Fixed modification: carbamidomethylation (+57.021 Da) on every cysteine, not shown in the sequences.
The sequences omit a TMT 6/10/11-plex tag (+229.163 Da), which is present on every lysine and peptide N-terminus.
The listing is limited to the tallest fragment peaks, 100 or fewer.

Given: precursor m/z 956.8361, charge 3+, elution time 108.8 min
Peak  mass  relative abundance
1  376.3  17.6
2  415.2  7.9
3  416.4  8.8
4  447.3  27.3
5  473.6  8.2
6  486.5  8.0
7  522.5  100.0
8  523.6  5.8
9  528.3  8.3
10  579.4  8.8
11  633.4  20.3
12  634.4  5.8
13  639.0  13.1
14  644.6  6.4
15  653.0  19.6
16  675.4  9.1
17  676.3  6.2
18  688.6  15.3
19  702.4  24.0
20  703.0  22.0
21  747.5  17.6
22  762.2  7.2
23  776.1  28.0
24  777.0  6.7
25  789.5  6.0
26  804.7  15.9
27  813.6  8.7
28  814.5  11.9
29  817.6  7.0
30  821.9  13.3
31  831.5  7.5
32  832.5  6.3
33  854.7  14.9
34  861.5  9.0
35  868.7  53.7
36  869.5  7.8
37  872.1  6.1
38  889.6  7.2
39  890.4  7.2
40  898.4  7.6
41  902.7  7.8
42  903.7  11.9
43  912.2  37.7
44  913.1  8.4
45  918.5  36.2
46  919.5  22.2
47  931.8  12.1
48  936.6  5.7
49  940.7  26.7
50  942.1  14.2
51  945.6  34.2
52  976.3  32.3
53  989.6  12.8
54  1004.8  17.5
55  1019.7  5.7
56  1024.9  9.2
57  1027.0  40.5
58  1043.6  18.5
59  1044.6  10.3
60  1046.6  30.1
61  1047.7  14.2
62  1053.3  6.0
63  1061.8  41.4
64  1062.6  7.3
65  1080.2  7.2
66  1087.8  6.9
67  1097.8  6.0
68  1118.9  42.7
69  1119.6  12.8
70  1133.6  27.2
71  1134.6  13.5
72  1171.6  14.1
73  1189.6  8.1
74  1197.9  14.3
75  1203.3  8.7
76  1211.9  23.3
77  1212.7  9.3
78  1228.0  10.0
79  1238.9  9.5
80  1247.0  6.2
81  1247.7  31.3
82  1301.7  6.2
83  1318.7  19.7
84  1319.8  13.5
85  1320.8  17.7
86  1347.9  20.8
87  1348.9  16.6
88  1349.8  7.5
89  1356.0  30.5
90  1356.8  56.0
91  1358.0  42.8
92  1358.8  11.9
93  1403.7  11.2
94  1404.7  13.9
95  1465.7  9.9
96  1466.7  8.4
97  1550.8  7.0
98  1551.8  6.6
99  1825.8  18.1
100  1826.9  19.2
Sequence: LIYGSGLLGM[Oxidation]QSGRGSQQWSAGTLR, 90%
Theoretical neutral mass: 2867.4915 Da
Matched intensity: 22%
Bonds covered: 7 of 24
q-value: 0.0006
Taxon: Homo sapiens
Precursor neutral mass: 2867.486 Da
Fragment ions:
- y13²⁺, 702.4
- b13²⁺, 762.2
- b15²⁺, 868.7
- b16²⁺ or y17²⁺, 912.2
- y8, 918.5
- y8 isotope, 919.5
- b17²⁺, 976.3
- y19²⁺, 1024.9
- y9, 1046.6
- y9 isotope, 1047.7
- y10, 1133.6
- y10 isotope, 1134.6
- b21-H2O²⁺, 1203.3
- b24²⁺, 1347.9
- y13, 1403.7
- b12, 1465.7
- b12 isotope, 1466.7

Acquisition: Organism: Homo sapiens. Experimental condition: fraction: 5. The protease used was trypsin. MS/MS on Orbitrap Fusion Lumos, fragmentation by CID. Fragment tolerance: 0.5 m/z.